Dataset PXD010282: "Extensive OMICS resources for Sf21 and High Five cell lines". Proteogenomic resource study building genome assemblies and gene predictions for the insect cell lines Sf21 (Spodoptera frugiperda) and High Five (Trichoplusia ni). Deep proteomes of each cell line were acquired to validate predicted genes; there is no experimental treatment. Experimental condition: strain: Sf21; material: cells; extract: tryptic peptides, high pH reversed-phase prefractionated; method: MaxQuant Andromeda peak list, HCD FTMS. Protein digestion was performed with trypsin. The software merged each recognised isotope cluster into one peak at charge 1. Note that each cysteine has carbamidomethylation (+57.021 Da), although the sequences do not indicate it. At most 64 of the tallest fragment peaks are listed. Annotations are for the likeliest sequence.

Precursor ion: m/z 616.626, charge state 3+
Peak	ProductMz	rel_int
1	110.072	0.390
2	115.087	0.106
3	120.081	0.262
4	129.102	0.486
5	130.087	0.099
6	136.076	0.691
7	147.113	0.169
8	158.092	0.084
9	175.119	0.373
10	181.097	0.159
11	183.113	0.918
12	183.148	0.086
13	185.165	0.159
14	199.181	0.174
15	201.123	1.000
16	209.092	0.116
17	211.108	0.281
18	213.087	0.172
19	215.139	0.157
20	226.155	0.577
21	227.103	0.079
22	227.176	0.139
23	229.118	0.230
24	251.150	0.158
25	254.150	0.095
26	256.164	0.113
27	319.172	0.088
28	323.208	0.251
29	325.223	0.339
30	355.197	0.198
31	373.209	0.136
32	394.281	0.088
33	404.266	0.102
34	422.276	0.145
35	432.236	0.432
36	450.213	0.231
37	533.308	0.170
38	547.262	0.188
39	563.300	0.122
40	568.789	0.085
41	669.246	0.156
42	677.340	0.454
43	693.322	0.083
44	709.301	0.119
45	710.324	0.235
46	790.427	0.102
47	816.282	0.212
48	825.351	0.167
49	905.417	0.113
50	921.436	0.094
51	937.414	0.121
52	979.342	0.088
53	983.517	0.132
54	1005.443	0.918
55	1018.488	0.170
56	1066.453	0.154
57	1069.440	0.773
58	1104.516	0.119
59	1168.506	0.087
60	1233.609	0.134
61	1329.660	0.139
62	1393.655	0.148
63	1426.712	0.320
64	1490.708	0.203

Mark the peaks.
175.119 = y1, 432.236 = y3, 547.262 = y4, 710.324 = y5, 825.351 = y6, 1069.440 = y8, 1168.506 = y9, 1393.655 = y11, 1490.708 = y12, 229.118 = b2, 158.092 = y1-NH3, 1005.443 = y8-CH4SO, 1104.516 = y9-CH4SO, 1329.660 = y11-CH4SO, 1426.712 = y12-CH4SO, 211.108 = b2-H2O, 201.123 = a2, 323.208 = int(PPK), 325.223 = int(PKV), 422.276 = int(PPKV), 136.076 = imm(Y)

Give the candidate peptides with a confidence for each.
EVEPPKVPM[Oxidation]DYDWAR [confident]

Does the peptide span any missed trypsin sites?
Cleavage was missed after K6, for a total of 1.

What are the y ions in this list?
y1, y3, y4, y5, y6, y8, y9, y11 and y12.

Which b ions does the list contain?
b2.